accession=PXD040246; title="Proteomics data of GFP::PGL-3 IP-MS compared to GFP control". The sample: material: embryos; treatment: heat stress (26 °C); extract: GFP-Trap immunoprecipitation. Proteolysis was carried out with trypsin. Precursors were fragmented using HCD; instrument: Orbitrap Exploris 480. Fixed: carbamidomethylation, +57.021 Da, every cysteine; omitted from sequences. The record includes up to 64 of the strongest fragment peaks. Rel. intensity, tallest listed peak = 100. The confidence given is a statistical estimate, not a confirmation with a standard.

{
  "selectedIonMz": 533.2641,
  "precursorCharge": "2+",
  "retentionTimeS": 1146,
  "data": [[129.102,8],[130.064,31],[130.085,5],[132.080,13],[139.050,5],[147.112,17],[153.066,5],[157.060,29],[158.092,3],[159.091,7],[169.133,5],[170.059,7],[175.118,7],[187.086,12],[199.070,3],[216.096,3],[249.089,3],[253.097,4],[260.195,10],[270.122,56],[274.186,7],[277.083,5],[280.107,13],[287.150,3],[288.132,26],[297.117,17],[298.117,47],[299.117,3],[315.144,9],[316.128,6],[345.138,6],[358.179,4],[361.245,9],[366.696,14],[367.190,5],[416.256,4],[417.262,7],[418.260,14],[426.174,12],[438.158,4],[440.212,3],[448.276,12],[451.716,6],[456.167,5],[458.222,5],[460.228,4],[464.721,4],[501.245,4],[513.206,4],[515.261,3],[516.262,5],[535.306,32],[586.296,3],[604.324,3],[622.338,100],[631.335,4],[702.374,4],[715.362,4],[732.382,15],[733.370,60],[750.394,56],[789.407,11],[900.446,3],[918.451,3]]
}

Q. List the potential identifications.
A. EWQSSSTLK
Estimated confidence: firm, 99%

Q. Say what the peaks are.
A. 147.112 is y1 +K; 260.195 is y2 +L; 361.245 is y3 +T; 448.276 is y4 +S; 535.306 is y5 +S; 622.338 is y6 +S; 750.394 is y7 +Q; 316.128 is b2 +EW; 129.102 is y1-H2O; 130.085 is y1-NH3; 604.324 is y6-H2O; 732.382 is y7-H2O; 733.370 is y7-NH3; 366.696 is y7-H2O²⁺; 367.190 is y7-NH3²⁺; 460.228 is y8-NH3²⁺; 298.117 is b2-H2O; 426.174 is b3-H2O; 513.206 is b4-H2O; 288.132 is a2; 216.096 is internal QS; 287.150 is internal WQ-CO; 315.144 is internal WQ; 159.091 is Imm-W

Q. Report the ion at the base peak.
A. Peak m/z 622.338 -> y6: the last 6 residues (SSSTLK), charge 1+.